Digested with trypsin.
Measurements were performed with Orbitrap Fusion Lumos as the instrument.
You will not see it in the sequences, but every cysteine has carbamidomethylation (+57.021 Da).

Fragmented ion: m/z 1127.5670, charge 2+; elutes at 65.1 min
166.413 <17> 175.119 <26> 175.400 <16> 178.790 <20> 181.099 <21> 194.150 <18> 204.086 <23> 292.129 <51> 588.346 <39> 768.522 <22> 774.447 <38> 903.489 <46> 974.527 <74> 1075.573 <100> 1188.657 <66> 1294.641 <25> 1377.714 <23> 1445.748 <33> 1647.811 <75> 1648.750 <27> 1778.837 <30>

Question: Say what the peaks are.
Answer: y1 (175.119) | internal-YQ (292.129) | y5 (588.346) | y7 (774.447) | y8 (903.489) | y9 (974.527) | y10 (1075.573) | y11 (1188.657) | y13 (1445.748) | y15 (1647.811) | b15-18 (1648.750)

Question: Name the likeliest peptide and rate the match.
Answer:
* ALYQMSDEQLTAESVTQLAR - 0.90

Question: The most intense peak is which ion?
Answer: m/z 1075.573 is assigned as y10, that is, the last 10 residues (TAESVTQLAR), charge 1+.

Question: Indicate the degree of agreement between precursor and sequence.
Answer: Computed m/z 1127.5546, giving +11.0 ppm error.

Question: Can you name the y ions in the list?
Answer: y1, y5, y7, y8, y9, y10, y11, y13 and y15.

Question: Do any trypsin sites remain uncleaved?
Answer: Count: 0.